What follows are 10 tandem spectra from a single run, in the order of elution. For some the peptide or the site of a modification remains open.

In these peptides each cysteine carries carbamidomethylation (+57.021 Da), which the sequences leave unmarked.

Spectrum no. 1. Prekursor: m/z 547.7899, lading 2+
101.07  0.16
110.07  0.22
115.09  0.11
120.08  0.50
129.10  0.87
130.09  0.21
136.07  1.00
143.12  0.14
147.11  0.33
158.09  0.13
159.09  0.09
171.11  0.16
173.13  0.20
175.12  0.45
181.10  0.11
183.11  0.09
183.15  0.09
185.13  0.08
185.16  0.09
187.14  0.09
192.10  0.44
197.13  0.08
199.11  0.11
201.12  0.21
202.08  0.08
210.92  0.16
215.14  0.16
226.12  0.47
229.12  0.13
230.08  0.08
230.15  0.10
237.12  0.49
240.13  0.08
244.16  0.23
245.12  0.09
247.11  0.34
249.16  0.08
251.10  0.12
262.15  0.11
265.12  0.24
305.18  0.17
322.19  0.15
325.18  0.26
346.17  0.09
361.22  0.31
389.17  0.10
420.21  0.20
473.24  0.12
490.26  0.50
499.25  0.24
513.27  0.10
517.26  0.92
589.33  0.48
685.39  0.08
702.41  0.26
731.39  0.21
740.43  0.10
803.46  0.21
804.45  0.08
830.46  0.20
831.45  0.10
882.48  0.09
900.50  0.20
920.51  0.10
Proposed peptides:
- YTVTLPN(+0.98)GTK 0.99
Molecular formula: C49H79N11O17
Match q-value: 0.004
Matched peaks:
101.07  0.16 ?
110.07  0.22 ?
115.09  0.11 ?
120.08  0.50 ?
129.10  0.87 y1-H2O
130.09  0.21 y1-NH3
136.07  1.00 imm Y
143.12  0.14 ?
147.11  0.33 y1
158.09  0.13 ?
159.09  0.09 ?
171.11  0.16 ?
173.13  0.20 ?
175.12  0.45 ?
181.10  0.11 ?
183.11  0.09 ?
183.15  0.09 ?
185.13  0.08 ?
185.16  0.09 ?
187.14  0.09 ?
192.10  0.44 ?
197.13  0.08 ?
199.11  0.11 ?
201.12  0.21 ?
202.08  0.08 ?
210.92  0.16 ?
215.14  0.16 ?
226.12  0.47 ?
229.12  0.13 ?
230.08  0.08 ?
230.15  0.10 y2-H2O
237.12  0.49 a2
240.13  0.08 ?
244.16  0.23 ?
245.12  0.09 ?
247.11  0.34 b2-H2O
249.16  0.08 ?
251.10  0.12 ?
262.15  0.11 ?
265.12  0.24 b2
305.18  0.17 y3
322.19  0.15 ?
325.18  0.26 ?
346.17  0.09 b3-H2O
361.22  0.31 ?
389.17  0.10 ?
420.21  0.20 y4
473.24  0.12 ?
490.26  0.50 ?
499.25  0.24 y5-H2O
513.27  0.10 ?
517.26  0.92 y5
589.33  0.48 ?
685.39  0.08 ?
702.41  0.26 ?
731.39  0.21 y7
740.43  0.10 ?
803.46  0.21 ?
804.45  0.08 ?
830.46  0.20 ?
831.45  0.10 ?
882.48  0.09 ?
900.50  0.20 ?
920.51  0.10 ?

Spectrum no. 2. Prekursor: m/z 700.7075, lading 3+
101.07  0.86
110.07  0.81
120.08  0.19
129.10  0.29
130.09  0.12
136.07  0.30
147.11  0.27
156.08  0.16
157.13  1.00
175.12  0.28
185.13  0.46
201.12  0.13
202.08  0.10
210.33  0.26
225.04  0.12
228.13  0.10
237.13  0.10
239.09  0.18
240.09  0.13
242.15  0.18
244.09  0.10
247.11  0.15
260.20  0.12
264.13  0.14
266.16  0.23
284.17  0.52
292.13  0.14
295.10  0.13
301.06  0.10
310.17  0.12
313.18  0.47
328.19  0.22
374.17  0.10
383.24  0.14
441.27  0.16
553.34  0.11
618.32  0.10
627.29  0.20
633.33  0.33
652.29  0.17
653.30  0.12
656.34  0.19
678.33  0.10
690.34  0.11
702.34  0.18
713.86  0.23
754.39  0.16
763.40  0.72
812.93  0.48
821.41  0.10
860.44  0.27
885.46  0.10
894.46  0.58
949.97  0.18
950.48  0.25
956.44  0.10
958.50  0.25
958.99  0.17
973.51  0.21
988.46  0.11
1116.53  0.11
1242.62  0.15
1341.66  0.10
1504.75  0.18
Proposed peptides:
- ALQYVVDNDRD(+14.02)SLTIVHK 0.35
- ALQYVVDND(+14.02)RDSLTIVHK 0.35
- ALQYVVDNDR(+14.02)DSLTIVHK 0.15
- something else 0.15
Matched peaks under the best match:
101.07  0.86 imm Q
110.07  0.81 imm H
120.08  0.19 ?
129.10  0.29 y1-H2O
130.09  0.12 y1-NH3
136.07  0.30 imm Y
147.11  0.27 y1
156.08  0.16 ?
157.13  1.00 a2
175.12  0.28 ?
185.13  0.46 b2
201.12  0.13 int(SL)
202.08  0.10 ?
210.33  0.26 ?
225.04  0.12 ?
228.13  0.10 ?
237.13  0.10 int(VH)
239.09  0.18 ?
240.09  0.13 ?
242.15  0.18 int(LQ)
244.09  0.10 ?
247.11  0.15 ?
260.20  0.12 ?
264.13  0.14 int(QY-CO)
266.16  0.23 y2-H2O
284.17  0.52 y2
292.13  0.14 int(QY)
295.10  0.13 ?
301.06  0.10 ?
310.17  0.12 ?
313.18  0.47 b3
328.19  0.22 ?
374.17  0.10 ?
383.24  0.14 y3
441.27  0.16 ?
553.34  0.11 ?
618.32  0.10 ?
627.29  0.20 ?
633.33  0.33 ?
652.29  0.17 ?
653.30  0.12 ?
656.34  0.19 y11^2
678.33  0.10 ?
690.34  0.11 ?
702.34  0.18 ?
713.86  0.23 y12^2
754.39  0.16 y13-H2O^2
763.40  0.72 y13^2
812.93  0.48 y14^2
821.41  0.10 ?
860.44  0.27 ?
885.46  0.10 y15-H2O^2
894.46  0.58 y15^2
949.97  0.18 y16-NH3^2
950.48  0.25 ?
956.44  0.10 ?
958.50  0.25 ?
958.99  0.17 ?
973.51  0.21 ?
988.46  0.11 ?
1116.53  0.11 ?
1242.62  0.15 ?
1341.66  0.10 ?
1504.75  0.18 ?

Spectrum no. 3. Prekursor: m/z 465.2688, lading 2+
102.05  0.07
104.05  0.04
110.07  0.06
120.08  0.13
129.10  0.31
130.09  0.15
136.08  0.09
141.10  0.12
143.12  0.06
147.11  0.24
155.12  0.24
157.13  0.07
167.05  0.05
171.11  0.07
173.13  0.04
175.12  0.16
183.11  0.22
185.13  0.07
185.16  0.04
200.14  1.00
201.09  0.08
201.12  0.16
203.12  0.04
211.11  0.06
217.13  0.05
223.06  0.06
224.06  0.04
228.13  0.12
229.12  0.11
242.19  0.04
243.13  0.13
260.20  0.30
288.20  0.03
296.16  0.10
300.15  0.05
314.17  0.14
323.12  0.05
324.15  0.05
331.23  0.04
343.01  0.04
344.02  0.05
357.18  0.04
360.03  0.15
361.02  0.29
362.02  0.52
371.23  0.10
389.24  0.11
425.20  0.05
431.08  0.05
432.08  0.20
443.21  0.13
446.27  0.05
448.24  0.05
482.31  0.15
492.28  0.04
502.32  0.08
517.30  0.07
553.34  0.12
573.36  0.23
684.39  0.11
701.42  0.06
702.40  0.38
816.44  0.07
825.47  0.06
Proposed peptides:
- LDALADAIK 0.99
Molecular formula: C41H72N10O14
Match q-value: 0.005
Termini: one end was not made by the enzyme
Matched peaks:
102.05  0.07 ?
104.05  0.04 ?
110.07  0.06 ?
120.08  0.13 ?
129.10  0.31 y1-H2O
130.09  0.15 y1-NH3
136.08  0.09 ?
141.10  0.12 ?
143.12  0.06 ?
147.11  0.24 y1
155.12  0.24 ?
157.13  0.07 ?
167.05  0.05 ?
171.11  0.07 ?
173.13  0.04 ?
175.12  0.16 ?
183.11  0.22 ?
185.13  0.07 ?
185.16  0.04 ?
200.14  1.00 ?
201.09  0.08 ?
201.12  0.16 a2
203.12  0.04 ?
211.11  0.06 b2-H2O
217.13  0.05 ?
223.06  0.06 ?
224.06  0.04 ?
228.13  0.12 ?
229.12  0.11 b2
242.19  0.04 y2-H2O
243.13  0.13 ?
260.20  0.30 y2
288.20  0.03 ?
296.16  0.10 ?
300.15  0.05 b3
314.17  0.14 ?
323.12  0.05 ?
324.15  0.05 ?
331.23  0.04 y3
343.01  0.04 ?
344.02  0.05 ?
357.18  0.04 ?
360.03  0.15 ?
361.02  0.29 ?
362.02  0.52 ?
371.23  0.10 ?
389.24  0.11 ?
425.20  0.05 ?
431.08  0.05 ?
432.08  0.20 ?
443.21  0.13 ?
446.27  0.05 y4
448.24  0.05 ?
482.31  0.15 ?
492.28  0.04 ?
502.32  0.08 ?
517.30  0.07 y5
553.34  0.12 ?
573.36  0.23 ?
684.39  0.11 y7-NH3
701.42  0.06 y7
702.40  0.38 ?
816.44  0.07 y8
825.47  0.06 ?
Looks chimeric with: NIEALELK, 2+, precursor 465.27. Ions: b2 228.13, b3 357.18, y3 389.24, y4 502.32, y5 573.36, y6 702.40

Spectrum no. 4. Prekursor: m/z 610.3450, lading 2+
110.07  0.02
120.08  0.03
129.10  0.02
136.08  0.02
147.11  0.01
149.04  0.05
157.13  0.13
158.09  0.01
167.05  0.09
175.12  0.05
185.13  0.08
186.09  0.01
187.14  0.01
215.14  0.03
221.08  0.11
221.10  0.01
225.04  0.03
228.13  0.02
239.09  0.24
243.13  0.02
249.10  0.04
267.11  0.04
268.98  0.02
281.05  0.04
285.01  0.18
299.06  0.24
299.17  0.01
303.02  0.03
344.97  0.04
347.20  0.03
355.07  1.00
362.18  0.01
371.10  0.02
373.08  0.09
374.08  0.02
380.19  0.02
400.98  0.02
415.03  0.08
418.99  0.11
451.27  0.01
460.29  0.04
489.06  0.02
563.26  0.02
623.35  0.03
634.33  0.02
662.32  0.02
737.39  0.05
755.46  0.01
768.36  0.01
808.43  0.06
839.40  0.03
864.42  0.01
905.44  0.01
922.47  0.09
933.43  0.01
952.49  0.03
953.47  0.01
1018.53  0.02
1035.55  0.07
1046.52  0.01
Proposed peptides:
- AILNANYIATR 0.99
Molecular formula: C54H90N16O16
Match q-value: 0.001
Termini: one end was not made by the enzyme
Matched peaks:
110.07  0.02 ?
120.08  0.03 ?
129.10  0.02 ?
136.08  0.02 imm Y
147.11  0.01 ?
149.04  0.05 ?
157.13  0.13 a2
158.09  0.01 y1-NH3
167.05  0.09 ?
175.12  0.05 y1
185.13  0.08 b2
186.09  0.01 ?
187.14  0.01 ?
215.14  0.03 ?
221.08  0.11 ?
221.10  0.01 ?
225.04  0.03 ?
228.13  0.02 ?
239.09  0.24 ?
243.13  0.02 ?
249.10  0.04 ?
267.11  0.04 ?
268.98  0.02 ?
281.05  0.04 ?
285.01  0.18 ?
299.06  0.24 ?
299.17  0.01 ?
303.02  0.03 ?
344.97  0.04 ?
347.20  0.03 y3
355.07  1.00 ?
362.18  0.01 ?
371.10  0.02 ?
373.08  0.09 ?
374.08  0.02 ?
380.19  0.02 ?
400.98  0.02 ?
415.03  0.08 ?
418.99  0.11 ?
451.27  0.01 ?
460.29  0.04 y4
489.06  0.02 ?
563.26  0.02 ?
623.35  0.03 y5
634.33  0.02 ?
662.32  0.02 ?
737.39  0.05 y6
755.46  0.01 ?
768.36  0.01 ?
808.43  0.06 y7
839.40  0.03 ?
864.42  0.01 ?
905.44  0.01 y8-NH3
922.47  0.09 y8
933.43  0.01 ?
952.49  0.03 ?
953.47  0.01 ?
1018.53  0.02 y9-NH3
1035.55  0.07 y9
1046.52  0.01 ?

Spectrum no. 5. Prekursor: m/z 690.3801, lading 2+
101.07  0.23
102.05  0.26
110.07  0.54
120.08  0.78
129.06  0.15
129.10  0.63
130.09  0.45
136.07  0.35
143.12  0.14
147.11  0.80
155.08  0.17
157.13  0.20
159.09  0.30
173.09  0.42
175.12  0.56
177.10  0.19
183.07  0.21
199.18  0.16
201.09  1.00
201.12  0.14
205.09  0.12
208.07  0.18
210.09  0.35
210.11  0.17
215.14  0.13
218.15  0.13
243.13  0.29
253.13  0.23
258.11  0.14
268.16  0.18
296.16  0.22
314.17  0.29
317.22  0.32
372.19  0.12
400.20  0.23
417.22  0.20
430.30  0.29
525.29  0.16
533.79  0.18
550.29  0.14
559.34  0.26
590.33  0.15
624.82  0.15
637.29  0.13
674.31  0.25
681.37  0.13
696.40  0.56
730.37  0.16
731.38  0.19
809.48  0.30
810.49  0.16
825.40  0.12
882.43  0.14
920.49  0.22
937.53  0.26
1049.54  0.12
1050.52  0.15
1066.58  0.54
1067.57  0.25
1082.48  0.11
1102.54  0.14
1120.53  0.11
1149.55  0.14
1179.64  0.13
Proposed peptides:
- EAIQ(+0.98)QLHELGIK 0.85
- EAIQQ(+0.98)LHELGIK 0.15
Molecular formula: C61H102N16O20
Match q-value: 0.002
Matched peaks under the best match:
101.07  0.23 imm Q
102.05  0.26 a1
110.07  0.54 imm H
120.08  0.78 ?
129.06  0.15 ?
129.10  0.63 y1-H2O
130.09  0.45 y1-NH3
136.07  0.35 ?
143.12  0.14 ?
147.11  0.80 y1
155.08  0.17 ?
157.13  0.20 ?
159.09  0.30 ?
173.09  0.42 a2
175.12  0.56 ?
177.10  0.19 ?
183.07  0.21 b2-H2O
199.18  0.16 ?
201.09  1.00 b2
201.12  0.14 ?
205.09  0.12 ?
208.07  0.18 ?
210.09  0.35 ?
210.11  0.17 ?
215.14  0.13 int(IQ(+0.98)-CO)
218.15  0.13 ?
243.13  0.29 int(IQ(+0.98))
253.13  0.23 ?
258.11  0.14 int(Q(+0.98)Q)
268.16  0.18 ?
296.16  0.22 b3-H2O
314.17  0.29 b3
317.22  0.32 y3
372.19  0.12 ?
400.20  0.23 ?
417.22  0.20 ?
430.30  0.29 y4
525.29  0.16 ?
533.79  0.18 y9^2
550.29  0.14 ?
559.34  0.26 y5
590.33  0.15 y10^2
624.82  0.15 ?
637.29  0.13 ?
674.31  0.25 ?
681.37  0.13 precursor-H2O^2
696.40  0.56 y6
730.37  0.16 ?
731.38  0.19 ?
809.48  0.30 y7
810.49  0.16 ?
825.40  0.12 ?
882.43  0.14 ?
920.49  0.22 ?
937.53  0.26 y8
1049.54  0.12 ?
1050.52  0.15 ?
1066.58  0.54 y9
1067.57  0.25 ?
1082.48  0.11 ?
1102.54  0.14 b10-H2O
1120.53  0.11 ?
1149.55  0.14 ?
1179.64  0.13 ?

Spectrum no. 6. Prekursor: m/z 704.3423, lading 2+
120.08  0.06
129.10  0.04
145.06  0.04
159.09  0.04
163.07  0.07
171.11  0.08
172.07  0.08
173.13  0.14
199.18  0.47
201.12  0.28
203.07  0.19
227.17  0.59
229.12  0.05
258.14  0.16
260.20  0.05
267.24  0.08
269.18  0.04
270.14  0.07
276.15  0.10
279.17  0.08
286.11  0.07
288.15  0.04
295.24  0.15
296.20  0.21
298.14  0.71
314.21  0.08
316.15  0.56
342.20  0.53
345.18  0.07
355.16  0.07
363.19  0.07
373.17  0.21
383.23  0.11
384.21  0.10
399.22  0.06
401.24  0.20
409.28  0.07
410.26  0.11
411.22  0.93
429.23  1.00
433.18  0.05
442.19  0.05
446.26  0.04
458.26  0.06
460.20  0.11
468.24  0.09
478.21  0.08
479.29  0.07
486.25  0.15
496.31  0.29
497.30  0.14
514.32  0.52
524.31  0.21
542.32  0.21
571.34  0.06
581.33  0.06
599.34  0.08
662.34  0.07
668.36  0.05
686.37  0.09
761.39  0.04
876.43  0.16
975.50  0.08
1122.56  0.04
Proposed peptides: no confident match

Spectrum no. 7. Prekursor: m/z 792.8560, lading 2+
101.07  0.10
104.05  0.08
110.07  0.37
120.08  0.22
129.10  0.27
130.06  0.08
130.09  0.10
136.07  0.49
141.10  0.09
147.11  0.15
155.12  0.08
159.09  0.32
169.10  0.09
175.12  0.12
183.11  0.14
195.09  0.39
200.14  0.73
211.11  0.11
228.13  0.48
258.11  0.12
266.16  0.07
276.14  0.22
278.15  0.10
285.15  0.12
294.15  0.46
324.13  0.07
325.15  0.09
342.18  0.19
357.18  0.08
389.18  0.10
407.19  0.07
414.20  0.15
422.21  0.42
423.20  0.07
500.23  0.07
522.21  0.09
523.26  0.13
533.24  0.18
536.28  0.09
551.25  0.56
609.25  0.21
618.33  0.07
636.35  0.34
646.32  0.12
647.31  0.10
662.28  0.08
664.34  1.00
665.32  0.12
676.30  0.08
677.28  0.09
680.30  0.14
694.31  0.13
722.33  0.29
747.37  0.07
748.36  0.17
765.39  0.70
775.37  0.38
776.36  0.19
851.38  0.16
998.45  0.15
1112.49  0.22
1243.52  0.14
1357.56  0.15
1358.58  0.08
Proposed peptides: unknown

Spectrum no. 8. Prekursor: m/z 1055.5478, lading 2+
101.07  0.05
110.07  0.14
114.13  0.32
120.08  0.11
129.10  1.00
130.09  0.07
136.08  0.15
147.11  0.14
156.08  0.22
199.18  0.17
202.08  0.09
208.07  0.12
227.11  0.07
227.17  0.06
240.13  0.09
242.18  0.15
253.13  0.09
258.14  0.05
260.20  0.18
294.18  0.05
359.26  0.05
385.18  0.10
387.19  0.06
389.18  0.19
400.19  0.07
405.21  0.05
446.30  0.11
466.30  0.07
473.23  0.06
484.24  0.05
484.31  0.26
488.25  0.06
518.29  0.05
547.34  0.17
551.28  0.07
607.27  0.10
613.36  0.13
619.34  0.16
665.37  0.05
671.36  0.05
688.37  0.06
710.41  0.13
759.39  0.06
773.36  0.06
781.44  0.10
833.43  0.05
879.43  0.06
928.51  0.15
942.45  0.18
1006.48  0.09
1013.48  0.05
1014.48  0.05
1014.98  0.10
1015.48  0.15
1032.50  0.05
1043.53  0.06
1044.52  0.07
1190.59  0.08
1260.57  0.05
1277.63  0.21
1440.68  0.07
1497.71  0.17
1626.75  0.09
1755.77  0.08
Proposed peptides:
- LLKEEGFTFDFAYTSVLK picked at isotope +2 0.90
Molecular formula: C101H150N20O29
Matched peaks:
101.07  0.05 ?
110.07  0.14 ?
114.13  0.32 ?
120.08  0.11 imm F
129.10  1.00 y1-H2O
130.09  0.07 y1-NH3
136.08  0.15 imm Y
147.11  0.14 y1
156.08  0.22 ?
199.18  0.17 a2
202.08  0.09 ?
208.07  0.12 ?
227.11  0.07 ?
227.17  0.06 b2
240.13  0.09 ?
242.18  0.15 y2-H2O
253.13  0.09 ?
258.14  0.05 ?
260.20  0.18 y2
294.18  0.05 ?
359.26  0.05 y3
385.18  0.10 ?
387.19  0.06 int(KEE)
389.18  0.19 ?
400.19  0.07 ?
405.21  0.05 ?
446.30  0.11 y4
466.30  0.07 b4-H2O
473.23  0.06 ?
484.24  0.05 ?
484.31  0.26 b4
488.25  0.06 ?
518.29  0.05 ?
547.34  0.17 y5
551.28  0.07 ?
607.27  0.10 ?
613.36  0.13 b5
619.34  0.16 ?
665.37  0.05 ?
671.36  0.05 ?
688.37  0.06 ?
710.41  0.13 y6
759.39  0.06 ?
773.36  0.06 ?
781.44  0.10 y7
833.43  0.05 ?
879.43  0.06 ?
928.51  0.15 y8
942.45  0.18 ?
1006.48  0.09 ?
1013.48  0.05 ?
1014.48  0.05 ?
1014.98  0.10 ?
1015.48  0.15 ?
1032.50  0.05 ?
1043.53  0.06 y9
1044.52  0.07 y9 iso1
1190.59  0.08 y10
1260.57  0.05 ?
1277.63  0.21 ?
1440.68  0.07 ?
1497.71  0.17 ?
1626.75  0.09 ?
1755.77  0.08 ?

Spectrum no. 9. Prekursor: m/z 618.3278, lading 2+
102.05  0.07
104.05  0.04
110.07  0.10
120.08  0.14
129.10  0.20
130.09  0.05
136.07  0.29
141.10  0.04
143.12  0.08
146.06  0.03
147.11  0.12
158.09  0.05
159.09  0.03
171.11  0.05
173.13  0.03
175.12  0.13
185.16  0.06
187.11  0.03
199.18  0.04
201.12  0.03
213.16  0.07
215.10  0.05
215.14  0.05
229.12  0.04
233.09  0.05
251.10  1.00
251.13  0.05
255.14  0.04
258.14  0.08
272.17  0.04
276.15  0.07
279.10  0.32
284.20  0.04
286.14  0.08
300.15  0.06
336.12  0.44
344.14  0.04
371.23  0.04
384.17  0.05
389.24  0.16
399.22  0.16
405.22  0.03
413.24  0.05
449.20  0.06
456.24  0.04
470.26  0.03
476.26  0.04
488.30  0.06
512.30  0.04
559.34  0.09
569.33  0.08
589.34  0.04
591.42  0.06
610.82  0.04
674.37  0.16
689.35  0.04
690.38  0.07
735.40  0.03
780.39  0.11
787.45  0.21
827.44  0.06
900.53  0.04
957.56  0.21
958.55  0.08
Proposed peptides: no reliable match

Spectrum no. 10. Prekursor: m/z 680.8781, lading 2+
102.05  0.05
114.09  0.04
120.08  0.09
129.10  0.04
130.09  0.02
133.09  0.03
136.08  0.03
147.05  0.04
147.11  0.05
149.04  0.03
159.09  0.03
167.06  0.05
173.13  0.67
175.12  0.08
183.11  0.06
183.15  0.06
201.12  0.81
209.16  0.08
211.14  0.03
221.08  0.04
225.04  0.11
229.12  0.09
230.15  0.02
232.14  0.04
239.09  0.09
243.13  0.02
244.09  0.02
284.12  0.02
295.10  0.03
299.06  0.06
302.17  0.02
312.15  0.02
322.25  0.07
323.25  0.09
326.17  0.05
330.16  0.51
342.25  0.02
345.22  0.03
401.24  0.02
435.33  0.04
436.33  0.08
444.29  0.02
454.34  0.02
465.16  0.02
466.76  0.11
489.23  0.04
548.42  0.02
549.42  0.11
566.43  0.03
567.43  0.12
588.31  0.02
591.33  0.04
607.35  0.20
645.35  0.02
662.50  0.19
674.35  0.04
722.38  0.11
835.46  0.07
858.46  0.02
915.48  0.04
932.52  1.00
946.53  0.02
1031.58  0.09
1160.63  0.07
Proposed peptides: no peptide assigned

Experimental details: Digestion protease: trypsin. Acquisition instrument: Q Exactive HF-X.